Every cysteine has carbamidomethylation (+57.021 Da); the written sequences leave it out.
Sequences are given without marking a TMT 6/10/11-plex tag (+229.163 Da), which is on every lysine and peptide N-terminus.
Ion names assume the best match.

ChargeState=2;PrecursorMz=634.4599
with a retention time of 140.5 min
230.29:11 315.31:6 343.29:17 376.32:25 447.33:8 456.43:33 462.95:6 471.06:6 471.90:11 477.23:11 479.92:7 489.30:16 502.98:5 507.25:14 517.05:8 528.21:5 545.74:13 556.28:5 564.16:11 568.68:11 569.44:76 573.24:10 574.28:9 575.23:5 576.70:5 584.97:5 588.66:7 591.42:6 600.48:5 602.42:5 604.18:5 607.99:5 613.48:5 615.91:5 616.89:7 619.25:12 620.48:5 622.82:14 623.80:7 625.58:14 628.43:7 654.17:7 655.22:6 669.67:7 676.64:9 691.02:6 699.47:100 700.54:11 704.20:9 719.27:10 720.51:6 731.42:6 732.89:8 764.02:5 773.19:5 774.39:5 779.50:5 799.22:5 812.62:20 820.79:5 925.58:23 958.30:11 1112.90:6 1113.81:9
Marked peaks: 376.32 = y1 | 489.30 = y2 | 699.47 = y4 | 812.62 = y5 | 925.58 = y6 | 343.29 = b1 | 456.43 = b2 | 569.44 = b3 | 779.50 = b5 | 315.31 = a1 | 625.58 = precursor-18^2+ | 700.54 = y4 13C
Peptide matches:
* ILLLPLK: 85%
* something unlisted: 15%
PTMs: only the fixed ones | Molecular formula: C57[13C]8H116N10[15N]2O12 | Calculated monoisotopic mass: 1266.9045 Da | Intensity explained: 47% | Bonds covered: 5 of 6 | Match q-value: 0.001 | Measured neutral mass: 1266.905 Da | Order not shown by the fragments: L4-P5

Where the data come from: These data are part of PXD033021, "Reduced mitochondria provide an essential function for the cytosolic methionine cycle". Source species: Paratrimastix pyriformis. Recorded for this sample: material: cells; tmt channels: differential centrifugation subcellular fractions (LOPIT). For digestion, trypsin was used. Measured on Orbitrap Fusion (CID). MS2 resolution: low (0.5 m/z tolerance).